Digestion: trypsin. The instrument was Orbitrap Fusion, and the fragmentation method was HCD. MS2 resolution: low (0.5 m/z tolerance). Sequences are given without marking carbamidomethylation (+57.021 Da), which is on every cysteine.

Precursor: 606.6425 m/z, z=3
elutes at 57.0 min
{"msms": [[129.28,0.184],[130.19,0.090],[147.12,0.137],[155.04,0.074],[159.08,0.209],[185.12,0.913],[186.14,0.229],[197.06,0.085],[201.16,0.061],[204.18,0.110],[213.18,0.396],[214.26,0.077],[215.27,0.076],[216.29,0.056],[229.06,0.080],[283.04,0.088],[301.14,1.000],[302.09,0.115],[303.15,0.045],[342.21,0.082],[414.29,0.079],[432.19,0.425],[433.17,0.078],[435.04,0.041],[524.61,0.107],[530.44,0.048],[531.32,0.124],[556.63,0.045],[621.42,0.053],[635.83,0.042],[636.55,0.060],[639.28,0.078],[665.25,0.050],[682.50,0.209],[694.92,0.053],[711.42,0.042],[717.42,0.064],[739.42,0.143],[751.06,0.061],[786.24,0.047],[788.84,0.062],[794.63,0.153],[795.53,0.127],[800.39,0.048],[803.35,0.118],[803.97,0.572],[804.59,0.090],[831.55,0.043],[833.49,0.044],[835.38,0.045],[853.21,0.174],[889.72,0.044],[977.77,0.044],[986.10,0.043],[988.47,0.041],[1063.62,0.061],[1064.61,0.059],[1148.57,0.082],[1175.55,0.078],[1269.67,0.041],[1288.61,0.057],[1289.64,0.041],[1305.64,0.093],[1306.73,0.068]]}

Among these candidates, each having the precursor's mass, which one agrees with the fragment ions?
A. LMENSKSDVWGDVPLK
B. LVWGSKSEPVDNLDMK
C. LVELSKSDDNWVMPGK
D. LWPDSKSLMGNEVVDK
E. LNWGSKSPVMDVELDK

Answer: C (LVELSKSDDNWVMPGK). Looking at matched b and y ions, we get 4 for A, 6 for B, 15 for C, 4 for D and 5 for E.

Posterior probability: 0.99
Fragment annotation:
  147.12 y(1) +K
  204.18 y(2) +G
  301.14 y(3) +P
  432.19 y(4) +M
  531.32 y(5) +V
  717.42 y(6) +W
  831.55 y(7) +N
  1148.57 y(10) +SDD
  639.28 y(11)^2 +K
  682.50 y(12)^2 +S
  803.35 y(14)^2 +EL
  853.21 y(15)^2 +V
  213.18 b(2) +LV
  342.21 b(3) +E
  414.29 y(4)-H2O
  794.63 y(14)-H2O^2
  1269.67 b(11)-H2O
  185.12 a(2)
  159.08 imm W
  433.17 y(4) isotope